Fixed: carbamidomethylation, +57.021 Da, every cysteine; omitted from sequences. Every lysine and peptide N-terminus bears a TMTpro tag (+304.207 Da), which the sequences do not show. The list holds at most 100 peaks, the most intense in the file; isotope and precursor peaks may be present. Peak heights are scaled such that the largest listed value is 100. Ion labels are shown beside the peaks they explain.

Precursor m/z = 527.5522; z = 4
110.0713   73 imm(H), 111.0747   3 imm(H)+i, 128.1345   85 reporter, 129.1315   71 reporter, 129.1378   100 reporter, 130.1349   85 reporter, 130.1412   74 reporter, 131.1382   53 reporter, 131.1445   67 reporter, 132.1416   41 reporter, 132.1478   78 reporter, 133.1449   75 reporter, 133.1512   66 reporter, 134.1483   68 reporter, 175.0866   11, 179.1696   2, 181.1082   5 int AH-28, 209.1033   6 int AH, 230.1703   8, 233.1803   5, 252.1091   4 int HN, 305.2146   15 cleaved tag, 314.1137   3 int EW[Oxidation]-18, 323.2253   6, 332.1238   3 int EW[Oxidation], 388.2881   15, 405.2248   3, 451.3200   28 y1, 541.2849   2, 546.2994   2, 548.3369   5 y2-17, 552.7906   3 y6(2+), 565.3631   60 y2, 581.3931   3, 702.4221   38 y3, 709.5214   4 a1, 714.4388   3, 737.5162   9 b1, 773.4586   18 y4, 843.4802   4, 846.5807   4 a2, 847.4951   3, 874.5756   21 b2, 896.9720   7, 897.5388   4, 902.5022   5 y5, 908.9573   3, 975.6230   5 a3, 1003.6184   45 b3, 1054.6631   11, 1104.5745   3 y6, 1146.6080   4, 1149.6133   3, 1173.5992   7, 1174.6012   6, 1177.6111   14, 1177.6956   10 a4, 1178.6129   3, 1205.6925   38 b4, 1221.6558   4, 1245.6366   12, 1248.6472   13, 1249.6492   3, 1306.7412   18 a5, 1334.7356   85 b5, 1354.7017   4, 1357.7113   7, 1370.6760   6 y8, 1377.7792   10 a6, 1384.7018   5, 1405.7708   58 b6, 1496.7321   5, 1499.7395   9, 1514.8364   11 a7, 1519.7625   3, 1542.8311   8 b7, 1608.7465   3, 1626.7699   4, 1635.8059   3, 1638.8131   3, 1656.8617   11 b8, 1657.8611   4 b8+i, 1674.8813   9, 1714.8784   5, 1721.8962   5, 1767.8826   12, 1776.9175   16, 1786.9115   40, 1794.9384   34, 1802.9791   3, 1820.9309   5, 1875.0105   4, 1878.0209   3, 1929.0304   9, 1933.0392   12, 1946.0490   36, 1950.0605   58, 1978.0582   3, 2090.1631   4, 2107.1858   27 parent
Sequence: KHEW[Oxidation]EAHNK (90%)
PTMs: oxidation on W4
Theoretical neutral mass: 2106.1792 Da
Mass error: +0.2 ppm
Bond coverage: 8 of 8
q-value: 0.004
From protein: Spectrin beta chain (Sptbn1, A6JQC5)
Location: 2206-2214
Species: Rattus norvegicus
Observed mass: 2106.180 Da
Residues whose order the peaks leave open: none

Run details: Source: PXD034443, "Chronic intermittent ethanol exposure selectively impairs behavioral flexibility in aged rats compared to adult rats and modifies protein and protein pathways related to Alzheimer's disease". The sample originates from Rattus norvegicus. The digest was prepared with trypsin. Instrument = Q Exactive HF.